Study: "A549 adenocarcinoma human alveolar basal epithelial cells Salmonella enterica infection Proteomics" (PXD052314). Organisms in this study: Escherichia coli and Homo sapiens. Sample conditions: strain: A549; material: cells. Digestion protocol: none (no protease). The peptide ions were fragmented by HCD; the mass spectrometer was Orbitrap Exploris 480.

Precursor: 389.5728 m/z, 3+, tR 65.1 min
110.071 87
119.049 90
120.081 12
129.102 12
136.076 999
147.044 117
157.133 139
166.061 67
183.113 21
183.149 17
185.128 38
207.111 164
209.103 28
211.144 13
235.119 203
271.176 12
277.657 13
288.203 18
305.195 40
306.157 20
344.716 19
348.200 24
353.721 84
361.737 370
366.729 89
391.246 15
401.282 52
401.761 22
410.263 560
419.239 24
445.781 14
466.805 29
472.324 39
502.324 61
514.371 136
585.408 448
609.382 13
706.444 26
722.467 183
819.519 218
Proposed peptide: YALPHAILRL
Posterior probability: 99%
Lower-ranked matches: -
Modifications: none | Monoisotopic mass: 1165.6972 Da | Precursor error: -0.5 ppm | Explained intensity: 84% | Cleavages seen: 7 of 9
Annotated peaks: 136.08 [imm Y], 410.26 [y7 2+], 585.41 [y5], 361.74 [y6 2+], 819.52 [y7], 235.12 [PH internal], 722.47 [y6], 207.11 [a2], 157.13 [AL-CO internal], 514.37 [y4], 110.07 [imm H], 502.32 [y9 2+], 185.13 [AL internal], 466.81 [y8 2+], 209.10 [HA internal], 419.24 [ALPH internal], 348.20 [LPH internal], 306.16 [PHA internal], 288.20 [y2], 183.15 [LP-CO internal], 211.14 [LP internal], 271.18 [y2-NH3]